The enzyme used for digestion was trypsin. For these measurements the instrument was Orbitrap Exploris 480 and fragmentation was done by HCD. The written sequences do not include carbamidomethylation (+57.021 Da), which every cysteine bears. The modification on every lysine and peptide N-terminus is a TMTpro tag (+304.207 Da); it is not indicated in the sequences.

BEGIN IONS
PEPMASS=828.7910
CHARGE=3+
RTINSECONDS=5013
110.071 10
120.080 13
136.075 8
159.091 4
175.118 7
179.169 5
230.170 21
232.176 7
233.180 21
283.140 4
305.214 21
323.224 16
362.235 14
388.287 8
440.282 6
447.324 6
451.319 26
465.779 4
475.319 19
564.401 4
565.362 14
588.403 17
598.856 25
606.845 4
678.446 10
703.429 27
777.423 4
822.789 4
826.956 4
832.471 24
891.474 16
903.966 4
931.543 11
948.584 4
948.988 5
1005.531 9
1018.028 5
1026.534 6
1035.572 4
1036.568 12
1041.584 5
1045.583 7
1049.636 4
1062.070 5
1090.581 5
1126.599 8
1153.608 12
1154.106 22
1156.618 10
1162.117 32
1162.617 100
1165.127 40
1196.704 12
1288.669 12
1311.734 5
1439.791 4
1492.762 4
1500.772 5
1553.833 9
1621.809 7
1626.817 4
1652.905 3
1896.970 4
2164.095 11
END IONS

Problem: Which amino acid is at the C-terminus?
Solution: K (lysine).

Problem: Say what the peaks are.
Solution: 451.319 -> y1; 565.362 -> y2; 678.446 -> y3; 948.584 -> y5; 1049.636 -> y6; 1196.704 -> y7; 598.856 -> y7 2+; 1311.734 -> y8; 1439.791 -> y9; 1553.833 -> y10; 777.423 -> y10 2+; 1652.905 -> y11; 826.956 -> y11 2+; 891.474 -> y12 2+; 1896.970 -> y13; 948.988 -> y13 2+; 1005.531 -> y14 2+; 1062.070 -> y15 2+; 362.235 -> b1; 475.319 -> b2; 588.403 -> b3; 703.429 -> b4; 832.471 -> b5; 931.543 -> b6; 1045.583 -> b7; 1288.669 -> b9; 903.966 -> b13 2+; 1156.618 -> b8-NH3; 447.324 -> a2; 822.789 -> precursor-H2O 3+; 120.080 -> imm(F); 305.214 -> tag ion

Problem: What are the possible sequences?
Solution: GLIDEVNQDFTNRINK (99%)

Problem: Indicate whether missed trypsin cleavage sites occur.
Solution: Yes: after R13 (1 in all).

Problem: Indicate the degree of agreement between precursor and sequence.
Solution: The mass error is -4.7 ppm, as the calculated m/z is 828.7949.